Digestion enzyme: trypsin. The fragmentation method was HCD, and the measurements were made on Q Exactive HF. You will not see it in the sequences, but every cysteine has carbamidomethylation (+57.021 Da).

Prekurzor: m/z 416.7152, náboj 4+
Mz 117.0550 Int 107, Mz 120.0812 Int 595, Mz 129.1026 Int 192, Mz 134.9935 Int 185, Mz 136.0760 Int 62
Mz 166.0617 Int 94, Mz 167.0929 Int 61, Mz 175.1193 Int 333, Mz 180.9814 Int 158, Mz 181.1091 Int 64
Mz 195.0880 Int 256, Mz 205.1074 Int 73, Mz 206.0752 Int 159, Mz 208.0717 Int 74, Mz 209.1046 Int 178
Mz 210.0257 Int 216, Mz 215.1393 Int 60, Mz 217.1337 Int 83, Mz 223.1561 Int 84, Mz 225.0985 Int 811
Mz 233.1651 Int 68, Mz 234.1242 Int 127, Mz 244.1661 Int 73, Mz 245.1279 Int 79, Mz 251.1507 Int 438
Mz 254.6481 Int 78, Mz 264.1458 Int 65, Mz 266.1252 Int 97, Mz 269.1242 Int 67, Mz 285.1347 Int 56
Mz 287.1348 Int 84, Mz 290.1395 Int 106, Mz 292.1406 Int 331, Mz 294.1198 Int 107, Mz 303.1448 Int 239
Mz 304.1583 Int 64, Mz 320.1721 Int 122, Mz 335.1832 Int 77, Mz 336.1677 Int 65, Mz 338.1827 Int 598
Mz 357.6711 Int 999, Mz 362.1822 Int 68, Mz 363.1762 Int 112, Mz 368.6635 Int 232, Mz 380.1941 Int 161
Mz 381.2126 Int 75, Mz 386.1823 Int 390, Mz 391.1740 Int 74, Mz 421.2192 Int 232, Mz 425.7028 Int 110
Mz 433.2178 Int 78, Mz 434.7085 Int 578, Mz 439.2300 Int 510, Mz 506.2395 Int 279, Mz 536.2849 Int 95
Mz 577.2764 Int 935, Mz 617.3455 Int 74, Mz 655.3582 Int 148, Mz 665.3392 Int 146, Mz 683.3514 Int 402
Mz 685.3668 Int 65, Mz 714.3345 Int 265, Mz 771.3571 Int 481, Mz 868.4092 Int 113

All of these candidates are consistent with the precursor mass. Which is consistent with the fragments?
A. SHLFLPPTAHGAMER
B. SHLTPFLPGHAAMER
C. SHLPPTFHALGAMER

Candidate B: SHLTPFLPGHAAMER. Matched fragment ions of the b and y series: 7 for A, 16 for B and 5 for C.

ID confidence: almost certain
Labelled peaks:
120.0812: Imm-F
167.0929: int(GH-CO)
175.1193: y1+
181.1091: int(HA-CO)
195.0880: int(GH)
209.1046: int(HA)
215.1393: int(LT)
217.1337: int(PF-CO)
223.1561: int(HL-CO)
225.0985: b2+
245.1279: int(PF)
251.1507: int(HL)
266.1252: int(GHA)
287.1348: y2-NH3+
290.1395: y8+++
292.1406: int(PGH)
304.1583: y2+
320.1721: b3-H2O+
338.1827: b3+
357.6711: y6++
363.1762: int(PGHA)
386.1823: y7++
421.2192: b4-H2O+
425.7028: y8-H2O++
434.7085: y8++
439.2300: b4+
506.2395: y4+
536.2849: b5+
577.2764: y5+
655.3582: a6+
665.3392: b6-H2O+
683.3514: b6+
714.3345: y6+
771.3571: y7+
868.4092: y8+